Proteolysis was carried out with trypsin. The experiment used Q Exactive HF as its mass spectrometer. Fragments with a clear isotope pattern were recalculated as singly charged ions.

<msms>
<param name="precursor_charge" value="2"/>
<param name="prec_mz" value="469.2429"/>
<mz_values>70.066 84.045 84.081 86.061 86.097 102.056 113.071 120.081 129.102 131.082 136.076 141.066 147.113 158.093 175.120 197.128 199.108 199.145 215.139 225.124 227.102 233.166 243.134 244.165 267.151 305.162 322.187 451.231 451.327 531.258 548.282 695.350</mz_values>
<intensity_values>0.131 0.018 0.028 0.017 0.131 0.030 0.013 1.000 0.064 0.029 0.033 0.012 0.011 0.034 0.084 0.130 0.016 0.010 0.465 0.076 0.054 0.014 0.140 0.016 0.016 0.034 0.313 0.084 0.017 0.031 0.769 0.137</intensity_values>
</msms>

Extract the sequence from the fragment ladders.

Taking the precursor at m/z 469.2429 with its charge of 2+, we get a neutral mass of 936.471 Da.

y series from the C-terminal end, starting value H2O + H+ (19.018):
y1 175.120: +156.102 = R
y2 322.187: +147.067 = F
y3 451.231: +129.044 = E
y4 548.282: +97.051 = P
y5 695.350: +147.068 = F
MH+ minus the last y ion: 242.13 = possibly E + L/I, or K + N

These singly charged ions give only part of the sequence: [242.13]FPEFR.

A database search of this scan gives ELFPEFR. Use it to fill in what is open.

242.13: EL, 242.127 by calculation
Total: 936.471 Da calculated, 936.471 Da from the precursor.

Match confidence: almost certain
Fragment assignments: 120.081 -> F immonium, 548.282 -> y4, 215.139 -> a2, 322.187 -> y2, 243.134 -> b2, 695.350 -> y5, 70.066 -> P immonium, 86.097 -> L/I immonium, 451.231 -> y3, 175.120 -> y1, 225.124 -> b2-H2O, 227.102 -> internal PE, 305.162 -> y2-NH3, 158.093 -> y1-NH3, 531.258 -> y4-NH3, 102.056 -> a1, 84.045 -> E-H2O immonium, 199.108 -> internal PE-CO